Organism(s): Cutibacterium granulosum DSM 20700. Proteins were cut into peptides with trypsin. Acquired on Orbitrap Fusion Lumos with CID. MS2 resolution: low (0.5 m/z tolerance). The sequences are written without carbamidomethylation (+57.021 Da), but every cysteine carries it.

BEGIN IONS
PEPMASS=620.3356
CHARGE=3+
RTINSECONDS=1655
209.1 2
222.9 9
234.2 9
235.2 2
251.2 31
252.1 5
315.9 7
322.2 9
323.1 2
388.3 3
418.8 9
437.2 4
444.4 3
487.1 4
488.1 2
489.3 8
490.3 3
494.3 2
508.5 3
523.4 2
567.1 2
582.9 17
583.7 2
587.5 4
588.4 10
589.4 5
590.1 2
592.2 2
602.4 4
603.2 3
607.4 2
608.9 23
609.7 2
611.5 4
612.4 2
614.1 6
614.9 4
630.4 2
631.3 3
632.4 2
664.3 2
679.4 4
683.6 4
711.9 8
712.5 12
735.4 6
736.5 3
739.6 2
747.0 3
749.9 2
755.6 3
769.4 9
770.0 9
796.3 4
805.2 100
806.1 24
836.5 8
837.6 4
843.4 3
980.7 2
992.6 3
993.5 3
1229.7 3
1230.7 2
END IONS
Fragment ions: y3 (444.4), y3²⁺ (222.9), y5 (630.4), y12²⁺ (683.6), y13²⁺ (711.9), y14²⁺ (769.4), y15²⁺ (805.2), y16³⁺ (582.9), b2 (251.2), b3 (322.2), b4 (437.2), b5 (494.3), b6 (631.3), b10²⁺ (508.5), b12 (1229.7), b2-NH3 (234.2), b12 13C (1230.7)
Top candidate: LHADGHSVVVVDADLRR
Match confidence: 99%
Monoisotopic mass: 1857.9809 Da
Error: +2.2 ppm
Backbone bonds with an ion: 9 of 16
Precursor neutral mass: 1857.985 Da